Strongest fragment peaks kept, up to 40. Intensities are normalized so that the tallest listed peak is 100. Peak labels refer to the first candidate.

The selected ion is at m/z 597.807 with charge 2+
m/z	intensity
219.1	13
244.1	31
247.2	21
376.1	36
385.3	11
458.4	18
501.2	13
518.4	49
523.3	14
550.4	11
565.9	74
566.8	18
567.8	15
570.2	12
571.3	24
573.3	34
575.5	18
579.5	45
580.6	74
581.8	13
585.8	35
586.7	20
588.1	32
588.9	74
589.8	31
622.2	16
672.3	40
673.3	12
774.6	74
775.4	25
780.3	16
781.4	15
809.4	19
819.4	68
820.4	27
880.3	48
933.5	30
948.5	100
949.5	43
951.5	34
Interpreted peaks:
219.1,a2
244.1,y2
247.2,b2
376.1,b3
458.4,y4
523.3,b4
573.3,y5
588.9,parent-H2O^2
622.2,b5
672.3,y6
673.3,y6+i
819.4,y7
820.4,y7+i
933.5,b8-H2O
948.5,y8
949.5,y8+i
951.5,b8
Match: M[Oxidation]VEFVDTIPK - very high, 99%
Formula: C54H87N11O17S | Monoisotopic mass: 1193.6002 Da | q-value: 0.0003 | Protein: 4-coumarate--CoA ligase (KP509_33G041000, A0A8T2QPB9) | Residues: 524-533 | Species: Ceratopteris richardii | Measured neutral mass: 1193.599 Da | Order not shown by the fragments: M1-V2, T7-I8, P9-K10

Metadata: The sample derives from Ceratopteris richardii. Sample details: run type: fraction series; material: frond extract; extract: native extract, size exclusion chromatography. The protein sample was treated with trypsin for digestion. Instrument = Orbitrap Fusion. The fragment scans are low resolution (about ±0.5 m/z).